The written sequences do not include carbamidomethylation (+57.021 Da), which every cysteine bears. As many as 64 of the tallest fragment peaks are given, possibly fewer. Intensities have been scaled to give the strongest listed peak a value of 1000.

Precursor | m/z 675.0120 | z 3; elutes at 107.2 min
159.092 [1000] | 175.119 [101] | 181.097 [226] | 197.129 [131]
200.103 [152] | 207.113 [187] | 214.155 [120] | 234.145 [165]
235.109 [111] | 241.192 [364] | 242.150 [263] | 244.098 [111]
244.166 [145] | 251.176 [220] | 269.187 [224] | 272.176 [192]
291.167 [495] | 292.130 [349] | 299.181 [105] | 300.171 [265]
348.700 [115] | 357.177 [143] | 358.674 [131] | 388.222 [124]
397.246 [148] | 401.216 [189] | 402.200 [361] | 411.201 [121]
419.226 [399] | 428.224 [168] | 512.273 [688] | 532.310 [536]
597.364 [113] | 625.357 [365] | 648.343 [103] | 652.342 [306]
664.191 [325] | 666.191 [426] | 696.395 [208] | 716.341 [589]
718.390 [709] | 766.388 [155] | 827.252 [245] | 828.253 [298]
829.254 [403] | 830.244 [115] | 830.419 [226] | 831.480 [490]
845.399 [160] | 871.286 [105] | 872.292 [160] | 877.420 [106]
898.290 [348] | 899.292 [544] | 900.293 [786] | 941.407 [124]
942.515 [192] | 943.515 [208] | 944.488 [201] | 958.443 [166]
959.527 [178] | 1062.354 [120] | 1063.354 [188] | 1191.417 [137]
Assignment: (ac)-ILQDIAQQLQNPNNM(ox)PK [strong]
Modifications: acetylation on the N-terminus and oxidation on M15
Calculated mass: 2022.0204 Da
Mass error: -3.1 ppm
Bonds covered: 8 of 16
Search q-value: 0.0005
Precursor neutral mass: 2022.014 Da
Explained peaks: y2 244.166; y6 716.341; y6²⁺ 358.674; y8 958.443; b2 269.187; b3 397.246; b4 512.273; b5 625.357; b6 696.395; y6-CH4SO 652.342; y7-CH4SO 766.388; b2-H2O 251.176; a2 241.192; a5 597.364; internal-LQD 357.177

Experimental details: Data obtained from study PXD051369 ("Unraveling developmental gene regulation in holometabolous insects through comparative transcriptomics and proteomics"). Biological source: Bombyx mori. Conditions of this sample: material: whole animal; time: egg, freshly laid (white); stage: egg. Digest: trypsin. Recorded with HCD fragmentation (instrument: Orbitrap Exploris 480).